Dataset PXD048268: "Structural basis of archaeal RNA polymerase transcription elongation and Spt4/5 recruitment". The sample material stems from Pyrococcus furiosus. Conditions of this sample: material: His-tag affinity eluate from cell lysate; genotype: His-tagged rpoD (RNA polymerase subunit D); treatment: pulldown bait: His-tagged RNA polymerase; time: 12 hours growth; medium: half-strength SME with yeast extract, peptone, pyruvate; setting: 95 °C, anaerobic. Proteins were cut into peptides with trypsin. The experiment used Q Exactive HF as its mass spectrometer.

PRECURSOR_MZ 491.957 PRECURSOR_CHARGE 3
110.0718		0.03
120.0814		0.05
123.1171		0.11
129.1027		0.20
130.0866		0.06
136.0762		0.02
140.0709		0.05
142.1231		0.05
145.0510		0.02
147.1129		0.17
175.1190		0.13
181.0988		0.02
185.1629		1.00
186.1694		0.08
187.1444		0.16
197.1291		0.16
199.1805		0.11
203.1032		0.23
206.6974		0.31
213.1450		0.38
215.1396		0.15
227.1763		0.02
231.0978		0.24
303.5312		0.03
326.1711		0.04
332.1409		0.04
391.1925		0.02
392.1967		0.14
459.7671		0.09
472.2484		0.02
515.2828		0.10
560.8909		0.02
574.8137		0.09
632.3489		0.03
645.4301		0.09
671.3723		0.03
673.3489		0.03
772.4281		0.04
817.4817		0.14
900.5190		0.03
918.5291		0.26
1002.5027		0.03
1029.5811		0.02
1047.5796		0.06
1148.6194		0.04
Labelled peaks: 129.1027: y1-H2O | 130.0866: y1-NH3 | 147.1129: y1 | 185.1629: a2 | 187.1444: IT-CO internal | 197.1291: IT-H2O internal | 199.1805: II-CO internal | 203.1032: TE-CO internal | 215.1396: IT internal | 227.1763: II internal | 231.0978: TE internal | 459.7671: y9²⁺ | 515.2828: y10-H2O²⁺ | 574.8137: y11²⁺ | 645.4301: y6 | 817.4817: y8 | 900.5190: y9-H2O | 918.5291: y9 | 1047.5796: y10 | 1148.6194: y11
Best match: VIITETGDGTKLVK
Probability correct: 90%
Other candidates: none in contention
PTMs: none | Chemical formula: C65H116N16O22 | Intensity explained: 66% | Bond coverage: 6 of 13 | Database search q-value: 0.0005 | Protein match: DNA-directed RNA polymerase subunit beta (PF1564, Q8U0M3) | Neutral mass: 1472.849 Da | Residues the ladder does not order: V1-I3, G7-D8, G9-V13